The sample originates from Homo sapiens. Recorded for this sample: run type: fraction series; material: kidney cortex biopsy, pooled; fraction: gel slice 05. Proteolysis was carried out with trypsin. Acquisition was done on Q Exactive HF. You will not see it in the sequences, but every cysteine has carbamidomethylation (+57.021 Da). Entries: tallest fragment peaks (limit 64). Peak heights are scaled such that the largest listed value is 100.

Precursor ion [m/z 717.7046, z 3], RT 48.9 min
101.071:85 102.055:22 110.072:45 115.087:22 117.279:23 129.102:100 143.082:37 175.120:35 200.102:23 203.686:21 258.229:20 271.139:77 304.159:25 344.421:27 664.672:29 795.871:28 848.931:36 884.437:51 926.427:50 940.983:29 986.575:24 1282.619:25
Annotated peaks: 175.120 [y1]; 304.159 [y2]; 926.427 [y7]; 1282.619 [y10]; 848.931 [y14(2+)]; 884.437 [y15(2+)]; 940.983 [y16(2+)]; 143.082 [b2]; 271.139 [b3]; 115.087 [a2]; 200.102 [internal AQ]; 101.071 [imm Q]; 102.055 [imm E]
Suggested sequence: AAQLATEIADIKSKYDEER, probability 90%
Chemical formula: C92H151N25O34
Monoisotopic mass: 2150.0855 Da
Precursor error: +3.0 ppm
Explained intensity: 62%
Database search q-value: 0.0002
Source protein: Early endosome antigen 1 (EEA1, Q15075)
Residues: 165-183
Species: Homo sapiens
Neutral mass: 2150.092 Da